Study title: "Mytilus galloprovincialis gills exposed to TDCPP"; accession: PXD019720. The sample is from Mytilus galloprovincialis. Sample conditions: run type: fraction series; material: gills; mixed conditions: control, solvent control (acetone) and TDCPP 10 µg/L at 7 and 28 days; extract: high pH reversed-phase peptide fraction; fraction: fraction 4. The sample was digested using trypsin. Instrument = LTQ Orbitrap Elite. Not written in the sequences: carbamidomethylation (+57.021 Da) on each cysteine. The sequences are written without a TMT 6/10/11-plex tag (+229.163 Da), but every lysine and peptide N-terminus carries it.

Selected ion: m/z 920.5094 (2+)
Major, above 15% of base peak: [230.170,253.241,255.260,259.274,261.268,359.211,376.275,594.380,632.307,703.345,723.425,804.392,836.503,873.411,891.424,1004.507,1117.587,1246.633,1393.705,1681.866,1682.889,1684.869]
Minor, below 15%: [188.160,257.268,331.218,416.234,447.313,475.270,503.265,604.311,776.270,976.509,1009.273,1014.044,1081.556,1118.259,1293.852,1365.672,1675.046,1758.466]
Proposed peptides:
1. EGSEATSIIEFAK - 0.99
Elemental formula: C76[13C]8H136N16[15N]2O27
Matched intensity: 48%
Protein match: SCO-spondin (MGAL_10B040589, A0A8B6DPQ0)
Residues: 1240-1252
Stretches of unproven order: none
Assigned peaks:
- intact tag, 230.170
- b10, 1246.633
- b8, 1004.507
- b7, 891.424
- b5, 703.345
- b4, 632.307
- y3, 594.380
- b9, 1117.587
- y5, 836.503
- y4, 723.425
- b1, 359.211
- b7-18, 873.411
- b6, 804.392
- y1, 376.275
- b11, 1393.705
- a8, 976.509
- y2, 447.313
- a4, 604.311
- a3, 475.270
- b3, 503.265
- b2, 416.234
- a1, 331.218